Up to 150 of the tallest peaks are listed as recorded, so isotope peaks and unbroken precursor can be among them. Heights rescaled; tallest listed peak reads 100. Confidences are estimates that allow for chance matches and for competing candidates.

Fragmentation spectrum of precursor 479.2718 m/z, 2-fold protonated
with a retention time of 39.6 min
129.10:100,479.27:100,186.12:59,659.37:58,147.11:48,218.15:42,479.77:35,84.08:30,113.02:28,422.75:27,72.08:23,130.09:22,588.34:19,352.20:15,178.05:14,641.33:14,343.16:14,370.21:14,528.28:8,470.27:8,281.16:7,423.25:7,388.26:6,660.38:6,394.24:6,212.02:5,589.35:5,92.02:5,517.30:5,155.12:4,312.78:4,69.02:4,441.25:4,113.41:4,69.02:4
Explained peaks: 72.08 Imm-V, 84.08 Imm-K-NH3, 129.10 y1-H2O, 130.09 y1-NH3, 147.11 y1, 186.12 int GK, 218.15 y2, 281.16 b3-H2O, 343.16 int AAEA, 352.20 b4-H2O, 370.21 b4, 388.26 y4, 394.24 y8^2, 422.75 y9^2, 423.25 y9^2 M+1, 441.25 b5, 470.27 prec-H2O^2, 479.27 prec^2, 479.77 prec^2 M+1, 517.30 y5, 588.34 y6, 641.33 b7, 659.37 y7, 660.38 y7 M+1
Putative peptide: [+42.0106]-AGKAAEAVAK 0.99
Modified residues: acetylation on the N-terminus | Formula: C41H72N12O14 | Bonds covered: 9 of 9 | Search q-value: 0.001 | Protein: At4g22000 (At4g22000, O65448) | Species: Arabidopsis thaliana | Precursor neutral mass: 956.529 Da | Order not shown by the fragments: none

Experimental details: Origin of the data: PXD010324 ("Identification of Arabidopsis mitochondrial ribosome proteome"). Taxonomy: Arabidopsis thaliana. Sample conditions: material: purified mitochondria from flowers; dose: 100 mM KCl. Protease: trypsin. The spectra were recorded on Q Exactive.